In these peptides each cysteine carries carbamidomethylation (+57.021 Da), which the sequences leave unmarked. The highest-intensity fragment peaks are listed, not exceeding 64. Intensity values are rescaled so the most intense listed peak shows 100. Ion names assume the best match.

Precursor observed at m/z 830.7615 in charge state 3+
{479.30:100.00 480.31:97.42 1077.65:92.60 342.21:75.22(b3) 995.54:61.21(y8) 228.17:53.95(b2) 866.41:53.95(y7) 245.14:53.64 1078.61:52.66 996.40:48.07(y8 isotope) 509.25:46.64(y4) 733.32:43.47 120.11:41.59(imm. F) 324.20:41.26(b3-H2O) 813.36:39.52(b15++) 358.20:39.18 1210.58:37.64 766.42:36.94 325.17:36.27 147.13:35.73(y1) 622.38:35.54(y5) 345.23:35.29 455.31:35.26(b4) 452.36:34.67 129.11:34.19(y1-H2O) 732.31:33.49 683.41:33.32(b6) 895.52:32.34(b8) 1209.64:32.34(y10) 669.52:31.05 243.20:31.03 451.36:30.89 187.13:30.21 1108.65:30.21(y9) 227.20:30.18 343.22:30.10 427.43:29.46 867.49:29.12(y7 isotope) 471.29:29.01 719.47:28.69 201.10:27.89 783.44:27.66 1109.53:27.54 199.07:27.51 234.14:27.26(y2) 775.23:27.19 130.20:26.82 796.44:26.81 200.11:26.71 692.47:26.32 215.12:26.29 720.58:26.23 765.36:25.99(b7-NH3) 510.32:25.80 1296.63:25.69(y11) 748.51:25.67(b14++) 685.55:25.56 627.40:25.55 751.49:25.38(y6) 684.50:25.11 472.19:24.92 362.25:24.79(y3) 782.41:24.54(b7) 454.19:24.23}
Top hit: LNNILDVLGNQSTLEDELFQSK
Probability correct: 99%
Mods: none; Share of listed intensity explained: 40%; Cleavages seen: 17 of 21; Taxon: Exaiptasia diaphana

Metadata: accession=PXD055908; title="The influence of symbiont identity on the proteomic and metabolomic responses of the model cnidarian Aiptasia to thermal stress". Taxonomy: Exaiptasia diaphana. Sample conditions: material: host tissue fraction (symbionts removed). Digestion: trypsin. Instrument used: Orbitrap Fusion Lumos. Fragmentation used: HCD. The fragment scans are low resolution (about ±0.5 m/z).